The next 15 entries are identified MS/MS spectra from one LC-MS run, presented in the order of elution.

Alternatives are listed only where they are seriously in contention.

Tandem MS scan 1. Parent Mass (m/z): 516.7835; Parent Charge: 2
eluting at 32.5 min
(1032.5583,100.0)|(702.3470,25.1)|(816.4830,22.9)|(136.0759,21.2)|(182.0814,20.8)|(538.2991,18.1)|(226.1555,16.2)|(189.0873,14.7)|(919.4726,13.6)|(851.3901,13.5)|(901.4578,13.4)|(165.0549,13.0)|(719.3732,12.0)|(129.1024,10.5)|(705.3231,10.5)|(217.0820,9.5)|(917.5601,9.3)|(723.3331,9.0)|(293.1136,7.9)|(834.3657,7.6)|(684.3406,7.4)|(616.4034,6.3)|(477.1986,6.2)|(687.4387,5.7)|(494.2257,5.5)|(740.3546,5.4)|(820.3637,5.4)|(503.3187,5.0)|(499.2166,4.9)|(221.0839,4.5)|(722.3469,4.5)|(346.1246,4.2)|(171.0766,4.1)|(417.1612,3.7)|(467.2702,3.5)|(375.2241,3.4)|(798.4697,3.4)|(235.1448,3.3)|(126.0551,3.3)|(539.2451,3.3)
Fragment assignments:
375.2241 y3
503.3187 y4
616.4034 y5
687.4387 y6
816.4830 y7
217.0820 b2
346.1246 b3
417.1612 b4
901.4578 b8
798.4697 y7-H2O
189.0873 a2
1032.5583 prec
Possible sequences:
#1 SEEAIKKDL 99%
PTMs: none
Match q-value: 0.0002
Protein's organism: Homo sapiens
Order not fixed by the main ion series: S1-E2, K7-D8

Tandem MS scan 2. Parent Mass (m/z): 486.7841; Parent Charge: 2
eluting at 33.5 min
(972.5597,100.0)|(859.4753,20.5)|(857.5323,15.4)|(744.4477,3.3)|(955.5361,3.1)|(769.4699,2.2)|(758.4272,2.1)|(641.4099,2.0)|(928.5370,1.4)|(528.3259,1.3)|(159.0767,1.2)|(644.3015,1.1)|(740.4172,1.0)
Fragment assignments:
857.5323 y7
740.4172 b6
528.3259 y4-NH3
641.4099 y5-NH3
769.4699 y6-NH3
159.0767 a2
972.5597 prec
Possible sequences:
#1 DAQLRRTL 90%
PTMs: none
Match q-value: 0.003
Protein's organism: Homo sapiens
Order not fixed by the main ion series: A2-R6, T7-L8

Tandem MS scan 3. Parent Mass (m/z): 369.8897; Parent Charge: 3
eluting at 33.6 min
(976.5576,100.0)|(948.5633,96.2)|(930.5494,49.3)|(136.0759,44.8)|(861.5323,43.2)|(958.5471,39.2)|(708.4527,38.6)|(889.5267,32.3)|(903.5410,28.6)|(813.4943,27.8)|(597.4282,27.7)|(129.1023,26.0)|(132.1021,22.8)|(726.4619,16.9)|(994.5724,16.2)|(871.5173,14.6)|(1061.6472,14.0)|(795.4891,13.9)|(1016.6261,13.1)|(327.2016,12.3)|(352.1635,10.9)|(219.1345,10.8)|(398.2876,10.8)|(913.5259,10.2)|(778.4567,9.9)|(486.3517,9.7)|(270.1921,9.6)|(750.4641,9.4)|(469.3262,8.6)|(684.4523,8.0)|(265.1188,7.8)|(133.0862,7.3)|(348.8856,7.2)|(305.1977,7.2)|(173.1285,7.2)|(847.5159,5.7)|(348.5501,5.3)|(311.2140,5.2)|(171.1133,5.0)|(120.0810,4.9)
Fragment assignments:
132.1021 y1
219.1345 y2
270.1921 b2
398.2876 b3
469.3262 b4
726.4619 b6
889.5267 b7
976.5576 b8
708.4527 b6-H2O
871.5173 b7-H2O
958.5471 b8-H2O
861.5323 a7
948.5633 a8
136.0759 imm(Y)
Possible sequences:
#1 RLKAKEYSL 99%
PTMs: none
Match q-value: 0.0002
Protein's organism: Homo sapiens
Order not fixed by the main ion series: R1-L2, K5-E6

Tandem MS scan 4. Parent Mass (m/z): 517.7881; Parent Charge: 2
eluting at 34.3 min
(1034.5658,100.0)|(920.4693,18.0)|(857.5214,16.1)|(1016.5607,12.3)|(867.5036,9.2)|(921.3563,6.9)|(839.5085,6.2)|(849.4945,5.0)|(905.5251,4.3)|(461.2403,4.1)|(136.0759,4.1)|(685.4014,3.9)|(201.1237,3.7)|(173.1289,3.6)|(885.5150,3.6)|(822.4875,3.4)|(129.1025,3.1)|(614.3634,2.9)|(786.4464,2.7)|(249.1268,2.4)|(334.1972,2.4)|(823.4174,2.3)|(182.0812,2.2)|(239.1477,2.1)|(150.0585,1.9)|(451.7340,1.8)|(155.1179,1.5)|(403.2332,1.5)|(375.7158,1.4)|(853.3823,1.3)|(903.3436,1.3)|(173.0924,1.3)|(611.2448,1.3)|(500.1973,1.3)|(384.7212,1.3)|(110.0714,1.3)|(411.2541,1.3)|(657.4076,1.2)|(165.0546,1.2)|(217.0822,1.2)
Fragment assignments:
150.0585 y1
249.1268 y2
905.5251 y8
217.0822 b2
614.3634 b5
685.4014 b6
786.4464 b7
885.5150 b8
334.1972 b6-H2O 2+
384.7212 b7-H2O 2+
867.5036 b8-H2O
657.4076 a6
857.5214 a8
1034.5658 prec
Possible sequences:
#1 ESRIKATVM 90%
PTMs: none
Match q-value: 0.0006
Protein's organism: Homo sapiens
Order not fixed by the main ion series: R3-K5

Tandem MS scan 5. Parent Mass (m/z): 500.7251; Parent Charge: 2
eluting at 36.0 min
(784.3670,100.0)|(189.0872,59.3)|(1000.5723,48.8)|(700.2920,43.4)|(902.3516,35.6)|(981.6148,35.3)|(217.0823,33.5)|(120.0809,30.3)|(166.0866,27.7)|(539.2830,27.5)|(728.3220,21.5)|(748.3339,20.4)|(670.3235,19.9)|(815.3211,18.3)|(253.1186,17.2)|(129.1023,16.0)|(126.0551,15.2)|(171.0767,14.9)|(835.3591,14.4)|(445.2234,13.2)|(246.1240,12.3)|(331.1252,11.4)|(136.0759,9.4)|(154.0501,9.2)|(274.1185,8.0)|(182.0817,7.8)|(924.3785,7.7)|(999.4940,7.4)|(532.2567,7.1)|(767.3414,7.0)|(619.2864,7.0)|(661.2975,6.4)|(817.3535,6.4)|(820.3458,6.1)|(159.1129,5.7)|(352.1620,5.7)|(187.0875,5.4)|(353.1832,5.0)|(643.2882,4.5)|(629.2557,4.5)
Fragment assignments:
166.0866 y1
253.1186 y2
539.2830 y5
670.3235 y6
784.3670 y7
217.0823 b2
331.1252 b3
661.2975 b6
748.3339 b7
835.3591 b8
767.3414 y7-NH3
643.2882 b6-H2O
817.3535 b8-H2O
189.0872 a2
445.2234 internal-NMKA
120.0809 imm(F)
Possible sequences:
#1 SENMKASSF 99%
PTMs: none
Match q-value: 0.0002
Protein's organism: Homo sapiens
Order not fixed by the main ion series: S1-E2, K5-A6

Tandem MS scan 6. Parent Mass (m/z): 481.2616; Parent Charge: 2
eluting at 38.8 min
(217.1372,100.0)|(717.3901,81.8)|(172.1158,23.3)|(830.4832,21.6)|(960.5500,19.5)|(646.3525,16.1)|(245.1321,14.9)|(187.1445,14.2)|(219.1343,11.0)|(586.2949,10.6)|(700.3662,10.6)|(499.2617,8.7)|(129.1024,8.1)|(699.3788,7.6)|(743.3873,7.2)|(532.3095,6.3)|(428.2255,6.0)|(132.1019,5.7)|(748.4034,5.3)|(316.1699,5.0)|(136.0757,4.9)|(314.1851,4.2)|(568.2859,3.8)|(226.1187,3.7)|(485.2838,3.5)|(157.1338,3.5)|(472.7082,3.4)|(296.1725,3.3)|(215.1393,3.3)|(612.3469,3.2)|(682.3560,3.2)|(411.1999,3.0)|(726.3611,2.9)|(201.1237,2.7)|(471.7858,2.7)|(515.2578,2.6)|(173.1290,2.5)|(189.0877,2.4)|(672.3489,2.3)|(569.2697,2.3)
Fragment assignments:
132.1019 y1
219.1343 y2
532.3095 y5
646.3525 y6
717.3901 y7
245.1321 b2
316.1699 b3
672.3489 b6
743.3873 b7
201.1237 y2-H2O
699.3788 y7-H2O
700.3662 y7-NH3
726.3611 b7-NH3
217.1372 a2
314.1851 internal-ANK
428.2255 internal-ANKN
Possible sequences:
#1 MLANKNASL 99%
PTMs: none
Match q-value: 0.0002
Protein's organism: Homo sapiens
Order not fixed by the main ion series: M1-L2, K5-N6

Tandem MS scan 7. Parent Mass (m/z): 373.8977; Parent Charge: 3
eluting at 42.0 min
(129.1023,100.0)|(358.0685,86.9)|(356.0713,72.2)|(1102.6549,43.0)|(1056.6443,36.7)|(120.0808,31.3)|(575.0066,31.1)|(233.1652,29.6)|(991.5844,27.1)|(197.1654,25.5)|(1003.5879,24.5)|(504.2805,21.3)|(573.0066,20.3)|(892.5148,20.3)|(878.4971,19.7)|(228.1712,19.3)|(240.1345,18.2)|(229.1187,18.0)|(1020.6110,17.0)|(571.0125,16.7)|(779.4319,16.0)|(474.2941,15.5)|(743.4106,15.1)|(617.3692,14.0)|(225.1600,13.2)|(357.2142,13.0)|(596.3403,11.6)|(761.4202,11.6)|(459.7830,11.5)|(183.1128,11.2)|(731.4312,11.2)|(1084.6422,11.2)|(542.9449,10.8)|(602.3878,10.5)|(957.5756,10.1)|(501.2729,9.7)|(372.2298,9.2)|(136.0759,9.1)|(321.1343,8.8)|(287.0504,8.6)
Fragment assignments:
474.2941 y4
602.3878 y5
731.4312 y6
878.4971 y7
991.5844 y8
229.1187 y2-H2O
357.2142 y3-H2O
225.1600 b2-NH3
372.2298 b3-NH3
501.2729 b4-NH3
120.0808 imm(F)
Possible sequences:
#1 KLFEKVKEV 99%
PTMs: none
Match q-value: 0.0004
Protein's organism: Homo sapiens
Order not fixed by the main ion series: V6-V9

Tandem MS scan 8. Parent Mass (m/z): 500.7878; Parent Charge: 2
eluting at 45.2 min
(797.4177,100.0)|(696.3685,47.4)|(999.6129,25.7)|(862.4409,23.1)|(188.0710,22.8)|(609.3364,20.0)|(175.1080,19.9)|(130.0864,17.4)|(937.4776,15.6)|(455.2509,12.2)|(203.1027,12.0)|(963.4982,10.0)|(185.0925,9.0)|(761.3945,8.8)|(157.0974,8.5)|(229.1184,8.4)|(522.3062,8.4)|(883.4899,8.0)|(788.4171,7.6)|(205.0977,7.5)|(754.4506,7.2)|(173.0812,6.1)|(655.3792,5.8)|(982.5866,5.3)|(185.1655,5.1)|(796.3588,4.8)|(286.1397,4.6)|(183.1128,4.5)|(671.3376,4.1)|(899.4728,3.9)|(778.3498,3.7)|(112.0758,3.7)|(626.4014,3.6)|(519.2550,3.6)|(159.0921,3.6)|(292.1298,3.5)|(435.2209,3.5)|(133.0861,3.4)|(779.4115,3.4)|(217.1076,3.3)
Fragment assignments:
788.4171 y7
655.3792 b6
754.4506 b7
883.4899 b8
229.1184 y2-H2O
185.1655 a2
Possible sequences:
#1 VLNKEAVEV 90%
PTMs: none
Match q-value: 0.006
Protein's organism: Homo sapiens
Order not fixed by the main ion series: V1-L2, N3-A6
Another precursor seems to contribute: TTTSSSRIF, charge 2, m/z 500.26; its peaks: b2 203.1027, y4 522.3062, y5 609.3364, y6 696.3685, y7 797.4177

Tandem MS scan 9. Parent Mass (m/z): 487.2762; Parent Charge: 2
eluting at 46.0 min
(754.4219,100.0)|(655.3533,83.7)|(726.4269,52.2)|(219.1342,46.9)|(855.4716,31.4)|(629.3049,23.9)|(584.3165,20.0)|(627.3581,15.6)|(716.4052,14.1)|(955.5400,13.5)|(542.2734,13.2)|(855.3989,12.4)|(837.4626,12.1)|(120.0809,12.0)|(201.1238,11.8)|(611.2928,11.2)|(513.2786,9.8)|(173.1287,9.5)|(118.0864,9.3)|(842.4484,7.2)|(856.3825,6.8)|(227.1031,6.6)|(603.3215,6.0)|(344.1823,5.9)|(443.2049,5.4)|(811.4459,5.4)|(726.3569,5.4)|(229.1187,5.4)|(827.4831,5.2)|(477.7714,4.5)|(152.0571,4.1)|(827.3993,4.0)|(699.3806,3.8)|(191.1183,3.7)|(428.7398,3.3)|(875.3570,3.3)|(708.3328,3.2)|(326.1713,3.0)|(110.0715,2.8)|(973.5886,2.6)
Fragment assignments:
219.1342 y2
603.3215 y5
716.4052 y6
842.4484 b8
201.1238 y2-H2O
699.3806 y6-NH3
Possible sequences:
#1 SGIIRNNSL 90%
PTMs: none
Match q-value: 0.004
Protein's organism: Homo sapiens
Order not fixed by the main ion series: S1-I3, R5-N7
Another precursor seems to contribute: FASHVSPEV, charge 2, m/z 486.74; its peaks: y1 118.0864, y3 344.1823, b4 443.2049, b5 542.2734, b6 629.3049, b7 726.3569, b8 855.3989

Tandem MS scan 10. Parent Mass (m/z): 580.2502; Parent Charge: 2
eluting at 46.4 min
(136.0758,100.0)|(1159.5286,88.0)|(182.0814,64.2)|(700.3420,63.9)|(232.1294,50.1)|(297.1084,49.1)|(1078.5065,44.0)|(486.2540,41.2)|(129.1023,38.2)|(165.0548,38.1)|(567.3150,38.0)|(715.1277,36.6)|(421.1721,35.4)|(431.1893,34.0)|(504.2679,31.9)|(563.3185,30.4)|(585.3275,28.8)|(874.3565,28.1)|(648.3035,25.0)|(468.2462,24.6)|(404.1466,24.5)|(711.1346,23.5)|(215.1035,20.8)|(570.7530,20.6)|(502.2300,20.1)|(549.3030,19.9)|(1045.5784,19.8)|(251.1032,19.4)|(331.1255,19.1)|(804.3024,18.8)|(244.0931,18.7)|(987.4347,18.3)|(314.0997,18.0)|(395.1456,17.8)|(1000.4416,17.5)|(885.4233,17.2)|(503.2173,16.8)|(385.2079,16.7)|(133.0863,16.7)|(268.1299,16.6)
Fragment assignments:
182.0814 y1
297.1084 y2
421.1721 b3
648.3035 b5
404.1466 b3-NH3
502.2300 b4-H2O
503.2173 b4-NH3
136.0758 imm(Y)
Possible sequences:
#1 QEYVQSQDY 98%
PTMs: none
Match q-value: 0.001
Protein's organism: Homo sapiens
Order not fixed by the main ion series: Q1-Y3, V4-Q5, S6-Q7
Another precursor seems to contribute: GTDGQGGTFRY, charge 2, m/z 579.76; its peaks: b4 331.1255, y6 700.3420, y8 885.4233, y9 1000.4416

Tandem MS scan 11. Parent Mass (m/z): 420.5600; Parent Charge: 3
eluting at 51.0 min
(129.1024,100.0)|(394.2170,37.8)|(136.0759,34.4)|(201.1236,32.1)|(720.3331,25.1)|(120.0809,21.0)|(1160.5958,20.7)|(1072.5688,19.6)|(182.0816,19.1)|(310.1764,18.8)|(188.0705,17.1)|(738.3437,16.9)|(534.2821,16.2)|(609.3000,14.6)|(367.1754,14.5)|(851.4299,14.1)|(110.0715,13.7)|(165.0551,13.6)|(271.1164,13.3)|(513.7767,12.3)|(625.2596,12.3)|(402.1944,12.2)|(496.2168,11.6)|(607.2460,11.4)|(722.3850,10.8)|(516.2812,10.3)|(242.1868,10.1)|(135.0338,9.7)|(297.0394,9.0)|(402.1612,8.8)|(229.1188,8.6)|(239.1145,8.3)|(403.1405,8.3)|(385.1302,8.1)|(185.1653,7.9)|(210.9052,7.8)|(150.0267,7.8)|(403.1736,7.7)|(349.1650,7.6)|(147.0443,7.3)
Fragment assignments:
182.0816 y1
310.1764 y2
516.2812 y9 2+
1160.5958 y10
229.1188 b2
201.1236 a2
367.1754 internal-AAHS
110.0715 imm(H)
136.0759 imm(Y)
Possible sequences:
#1 VEAAHSEILKY 90%
PTMs: none
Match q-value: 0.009
Protein's organism: Homo sapiens
Order not fixed by the main ion series: A3-L9

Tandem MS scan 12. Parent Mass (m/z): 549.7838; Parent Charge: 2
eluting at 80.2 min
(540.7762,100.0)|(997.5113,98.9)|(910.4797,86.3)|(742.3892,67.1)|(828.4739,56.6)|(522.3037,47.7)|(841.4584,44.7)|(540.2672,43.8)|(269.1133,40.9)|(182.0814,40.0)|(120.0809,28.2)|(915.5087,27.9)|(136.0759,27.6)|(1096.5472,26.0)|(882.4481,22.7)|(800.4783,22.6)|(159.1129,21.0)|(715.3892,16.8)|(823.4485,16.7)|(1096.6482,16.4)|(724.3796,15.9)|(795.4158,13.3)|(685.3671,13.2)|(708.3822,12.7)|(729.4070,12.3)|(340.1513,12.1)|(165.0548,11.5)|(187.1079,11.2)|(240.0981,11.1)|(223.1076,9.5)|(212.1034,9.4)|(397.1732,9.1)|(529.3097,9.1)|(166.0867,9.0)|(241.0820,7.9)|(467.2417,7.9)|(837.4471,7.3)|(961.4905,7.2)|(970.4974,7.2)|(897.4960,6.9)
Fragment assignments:
166.0867 y1
522.3037 y4
685.3671 y5
742.3892 y6
841.4584 y7
970.4974 y8
467.2417 b8 2+
724.3796 y6-H2O
823.4485 y7-H2O
240.0981 b2-H2O
241.0820 b2-NH3
340.1513 b3-NH3
397.1732 b4-NH3
540.7762 prec-H2O 2+
120.0809 imm(F)
136.0759 imm(Y)
Possible sequences:
#1 QEVGYSIRF 99%
PTMs: none
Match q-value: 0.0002
Protein's organism: Homo sapiens
Order not fixed by the main ion series: S6-R8
Another precursor seems to contribute: VSSVRWISY, charge 2, m/z 548.79; its peaks: y1 182.0814, b2 187.1079, y2 269.1133, b5 529.3097, b6 715.3892, b7 828.4739, y7 910.4797, b8 915.5087, y8 997.5113

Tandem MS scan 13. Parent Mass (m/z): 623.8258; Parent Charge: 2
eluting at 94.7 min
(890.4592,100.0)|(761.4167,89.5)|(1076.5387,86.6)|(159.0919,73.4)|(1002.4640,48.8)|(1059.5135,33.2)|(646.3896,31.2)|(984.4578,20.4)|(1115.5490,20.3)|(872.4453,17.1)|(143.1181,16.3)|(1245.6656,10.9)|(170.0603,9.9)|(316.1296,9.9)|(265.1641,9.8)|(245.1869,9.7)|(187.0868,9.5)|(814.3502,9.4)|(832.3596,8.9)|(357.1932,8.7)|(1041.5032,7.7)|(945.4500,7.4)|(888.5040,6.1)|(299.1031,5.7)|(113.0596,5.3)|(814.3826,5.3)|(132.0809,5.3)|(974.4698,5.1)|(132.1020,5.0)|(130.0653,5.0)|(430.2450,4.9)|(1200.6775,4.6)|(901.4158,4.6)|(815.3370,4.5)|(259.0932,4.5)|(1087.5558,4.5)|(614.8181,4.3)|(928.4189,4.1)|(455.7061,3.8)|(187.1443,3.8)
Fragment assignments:
132.1020 y1
245.1869 y2
646.3896 y6
761.4167 y7
890.4592 y8
1076.5387 y9
357.1932 b3
814.3826 b7
901.4158 b8
1002.4640 b9
1115.5490 b10
872.4453 y8-H2O
1059.5135 y9-NH3
984.4578 b9-H2O
143.1181 a2
974.4698 a9
1087.5558 a10
614.8181 prec-H2O 2+
316.1296 internal-WE
159.0919 imm(W)
Possible sequences:
#1 GLWEDGRSTLL 99%
PTMs: none
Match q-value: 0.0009
Protein's organism: Homo sapiens
Order not fixed by the main ion series: G1-L2, G6-R7

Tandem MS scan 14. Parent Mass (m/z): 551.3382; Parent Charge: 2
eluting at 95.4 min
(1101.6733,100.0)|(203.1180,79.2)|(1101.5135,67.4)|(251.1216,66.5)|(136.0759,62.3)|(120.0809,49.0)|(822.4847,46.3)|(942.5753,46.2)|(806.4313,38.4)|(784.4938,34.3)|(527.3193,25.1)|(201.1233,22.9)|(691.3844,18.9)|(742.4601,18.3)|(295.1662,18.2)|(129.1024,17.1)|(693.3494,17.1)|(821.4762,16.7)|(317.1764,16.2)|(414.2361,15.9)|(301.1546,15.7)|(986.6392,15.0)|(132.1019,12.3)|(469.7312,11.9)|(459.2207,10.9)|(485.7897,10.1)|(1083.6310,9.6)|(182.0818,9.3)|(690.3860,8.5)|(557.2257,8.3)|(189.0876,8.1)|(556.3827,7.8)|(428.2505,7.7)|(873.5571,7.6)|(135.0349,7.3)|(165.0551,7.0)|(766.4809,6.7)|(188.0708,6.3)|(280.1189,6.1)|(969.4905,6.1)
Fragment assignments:
132.1019 y1
873.5571 y7
986.6392 y8
784.4938 b7
485.7897 b8 2+
766.4809 b7-H2O
201.1233 a2
1101.6733 prec
Possible sequences:
#1 DLKKSVLWL 90%
PTMs: none
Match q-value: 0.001
Protein's organism: Homo sapiens
Order not fixed by the main ion series: K3-L7

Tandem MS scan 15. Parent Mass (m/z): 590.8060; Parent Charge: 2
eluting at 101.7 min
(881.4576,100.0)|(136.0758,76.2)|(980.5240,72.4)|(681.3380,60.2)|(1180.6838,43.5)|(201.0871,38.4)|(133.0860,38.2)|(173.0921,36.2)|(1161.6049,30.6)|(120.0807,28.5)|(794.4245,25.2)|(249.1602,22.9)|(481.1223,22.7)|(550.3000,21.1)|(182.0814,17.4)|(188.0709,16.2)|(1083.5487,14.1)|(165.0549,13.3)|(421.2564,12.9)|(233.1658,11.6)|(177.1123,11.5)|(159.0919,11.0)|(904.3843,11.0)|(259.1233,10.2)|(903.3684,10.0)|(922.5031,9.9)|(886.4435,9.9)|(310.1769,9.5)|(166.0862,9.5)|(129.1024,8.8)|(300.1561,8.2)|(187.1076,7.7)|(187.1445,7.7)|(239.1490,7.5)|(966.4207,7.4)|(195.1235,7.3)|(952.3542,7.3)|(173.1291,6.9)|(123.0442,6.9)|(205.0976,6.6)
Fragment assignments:
166.0862 y1
421.2564 y3
550.3000 y4
681.3380 y5
794.4245 y6
881.4576 y7
980.5240 y8
201.0871 b2
300.1561 b3
173.0921 a2
187.1076 internal-VS
120.0807 imm(F)
Possible sequences:
#1 AEVSLMEVRF 99%
PTMs: none
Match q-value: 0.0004
Protein's organism: Homo sapiens
Order not fixed by the main ion series: A1-E2, V8-R9

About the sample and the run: The specimen is from Homo sapiens. The sample: material: primary tumor tissue (colon); clinical group: colorectal signet ring cell carcinoma; extract: HLA class I peptides (W6/32 immunoprecipitation). No protease digestion was performed before the peptides were measured. Data were collected on Orbitrap Ascend.